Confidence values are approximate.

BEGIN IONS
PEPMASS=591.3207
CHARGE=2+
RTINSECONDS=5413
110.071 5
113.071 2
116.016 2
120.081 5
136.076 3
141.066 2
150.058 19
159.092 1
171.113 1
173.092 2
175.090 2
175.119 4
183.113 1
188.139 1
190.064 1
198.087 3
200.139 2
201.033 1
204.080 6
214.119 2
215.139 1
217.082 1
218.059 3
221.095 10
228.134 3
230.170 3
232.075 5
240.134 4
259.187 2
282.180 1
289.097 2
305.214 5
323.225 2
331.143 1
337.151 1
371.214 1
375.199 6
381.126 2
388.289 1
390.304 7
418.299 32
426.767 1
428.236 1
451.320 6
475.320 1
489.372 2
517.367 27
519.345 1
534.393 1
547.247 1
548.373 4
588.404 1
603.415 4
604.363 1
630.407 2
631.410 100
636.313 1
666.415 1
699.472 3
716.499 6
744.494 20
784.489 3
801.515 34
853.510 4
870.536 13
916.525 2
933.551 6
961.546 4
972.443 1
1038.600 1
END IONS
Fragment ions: [(150.058, "y1"), (171.113, "LG internal"), (190.064, "GC[Carbamidomethyl]-CO internal"), (200.139, "NL-CO internal"), (204.080, "C[Carbamidomethyl]A-CO internal"), (214.119, "VN internal"), (218.059, "GC[Carbamidomethyl] internal"), (221.095, "y2"), (228.134, "NL internal"), (232.075, "C[Carbamidomethyl]A internal"), (289.097, "GC[Carbamidomethyl]A internal"), (305.214, "intact tag"), (331.143, "LGC[Carbamidomethyl] internal"), (381.126, "y3"), (390.304, "a1"), (418.299, "b1"), (489.372, "a2"), (517.367, "b2"), (603.415, "a3"), (631.410, "b3"), (716.499, "a4"), (744.494, "b4"), (784.489, "b5-NH3"), (801.515, "b5"), (933.551, "a6"), (961.546, "b6")]
Rank 1: [TMTpro]-LVNLGC[Carbamidomethyl]AM [confident]
Modifications: a TMTpro tag on the N-terminus and carbamidomethylation on C6; Molecular formula: C44[13C]7H89N11[15N]2O14S2; Intensity explained: 74%; Bond coverage: 7 of 7; Observed mass: 1180.627 Da

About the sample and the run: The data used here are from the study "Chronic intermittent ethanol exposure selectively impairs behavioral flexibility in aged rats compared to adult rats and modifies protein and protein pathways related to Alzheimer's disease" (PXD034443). Species: Rattus norvegicus. Sample details: material: hippocampus; time: young adult (8 weeks old at start); tmt mix: ethanol gavage and water gavage rats; fraction: 12. The digesting enzyme was trypsin. MS instrument: Q Exactive HF.